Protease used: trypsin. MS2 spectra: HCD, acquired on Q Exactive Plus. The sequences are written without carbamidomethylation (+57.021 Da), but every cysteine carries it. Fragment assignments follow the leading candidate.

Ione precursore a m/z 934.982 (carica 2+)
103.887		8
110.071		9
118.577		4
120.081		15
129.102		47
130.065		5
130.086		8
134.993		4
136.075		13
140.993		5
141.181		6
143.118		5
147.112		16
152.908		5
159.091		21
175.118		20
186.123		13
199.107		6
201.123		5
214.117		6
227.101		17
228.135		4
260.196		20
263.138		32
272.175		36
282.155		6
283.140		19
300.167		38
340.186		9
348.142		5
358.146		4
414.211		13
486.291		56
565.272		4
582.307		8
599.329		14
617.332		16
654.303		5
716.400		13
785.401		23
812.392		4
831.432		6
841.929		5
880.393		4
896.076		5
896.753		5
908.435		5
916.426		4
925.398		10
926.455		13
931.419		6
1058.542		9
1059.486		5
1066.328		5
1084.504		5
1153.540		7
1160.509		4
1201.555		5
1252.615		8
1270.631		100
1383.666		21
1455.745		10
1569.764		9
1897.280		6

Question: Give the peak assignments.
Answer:
| m/z | ion |
|---|---|
| 147.112 | y_1 +K |
| 260.196 | y_2 +L |
| 486.291 | y_4 +PE |
| 617.332 | y_5 +M |
| 716.400 | y_6 +V |
| 831.432 | y_7 +D |
| 1058.542 | y_9 +NL |
| 1270.631 | y_11 +PD |
| 1455.745 | y_13 +GK |
| 785.401 | y_14^2 +N |
| 841.929 | y_15^2 +I |
| 300.167 | b_2 +WI |
| 414.211 | b_3 +N |
| 599.329 | b_5 +GK |
| 1252.615 | b_11 |
| 1383.666 | b_12 +M |
| 129.102 | y_1-18 |
| 130.086 | y_1-17 |
| 282.155 | b_2-18 |
| 582.307 | b_5-17 |
| 908.435 | b_8-17 |
| 272.175 | a_2 |
| 926.455 | prec-17^2 |
| 186.123 | internal GK |
| 199.107 | internal PE-28 |
| 227.101 | internal PE |
| 228.135 | internal IN |
| 340.186 | internal PEL |
| 654.303 | internal PDNLDV |
| 159.091 | W immonium |

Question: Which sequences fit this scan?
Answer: {"WINGKPDNLDVMPELK": 0.99}

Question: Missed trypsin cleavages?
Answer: No missed cleavages.